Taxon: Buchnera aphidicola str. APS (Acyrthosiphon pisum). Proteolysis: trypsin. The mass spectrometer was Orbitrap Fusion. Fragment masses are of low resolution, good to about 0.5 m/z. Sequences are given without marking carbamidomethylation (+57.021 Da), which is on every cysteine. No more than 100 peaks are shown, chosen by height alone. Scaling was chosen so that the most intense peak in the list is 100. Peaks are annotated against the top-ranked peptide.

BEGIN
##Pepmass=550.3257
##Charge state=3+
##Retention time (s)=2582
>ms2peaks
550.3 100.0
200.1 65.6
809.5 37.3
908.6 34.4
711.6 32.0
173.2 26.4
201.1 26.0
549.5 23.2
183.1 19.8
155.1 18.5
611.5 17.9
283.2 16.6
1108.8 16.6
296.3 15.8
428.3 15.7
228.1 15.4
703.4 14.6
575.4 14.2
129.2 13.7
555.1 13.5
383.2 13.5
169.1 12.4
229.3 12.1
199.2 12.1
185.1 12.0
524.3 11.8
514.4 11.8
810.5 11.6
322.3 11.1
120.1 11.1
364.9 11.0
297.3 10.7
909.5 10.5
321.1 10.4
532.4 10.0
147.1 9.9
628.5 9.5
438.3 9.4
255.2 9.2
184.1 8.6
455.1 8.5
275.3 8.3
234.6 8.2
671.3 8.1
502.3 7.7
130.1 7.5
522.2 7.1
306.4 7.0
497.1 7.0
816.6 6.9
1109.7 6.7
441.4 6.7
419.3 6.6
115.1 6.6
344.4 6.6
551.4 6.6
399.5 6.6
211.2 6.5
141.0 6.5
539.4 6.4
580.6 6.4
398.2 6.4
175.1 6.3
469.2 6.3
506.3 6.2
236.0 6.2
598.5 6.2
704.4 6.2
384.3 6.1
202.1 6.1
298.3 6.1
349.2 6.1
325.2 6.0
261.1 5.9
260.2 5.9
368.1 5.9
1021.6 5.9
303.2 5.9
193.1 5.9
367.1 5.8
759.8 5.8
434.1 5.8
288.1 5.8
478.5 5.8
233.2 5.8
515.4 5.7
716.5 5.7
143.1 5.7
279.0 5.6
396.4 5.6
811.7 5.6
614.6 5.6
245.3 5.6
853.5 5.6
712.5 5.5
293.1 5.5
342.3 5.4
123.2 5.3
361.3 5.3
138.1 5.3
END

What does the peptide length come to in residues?
The peptide has 15 residues.

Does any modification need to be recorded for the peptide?
None to report.

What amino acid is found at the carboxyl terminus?
Lysine, i.e. K.

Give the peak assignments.
200.1 is a2 | 809.5 is y7 | 908.6 is y8 | 711.6 is y13(2+) | 611.5 is y11(2+) | 428.3 is b4 | 228.1 is b2 | 129.2 is y1-H2O | 555.1 is y10(2+) | 810.5 is y7 iso1 | 909.5 is y8 iso1 | 147.1 is y1 | 438.3 is y3 | 275.3 is y2 | 1021.6 is y9

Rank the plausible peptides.
1. NLSILSIVGSNIYKK (0.99)

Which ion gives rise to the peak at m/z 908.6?
m/z 908.6 is labelled y8, which refers to the last 8 residues (VGSNIYKK), charge 1+.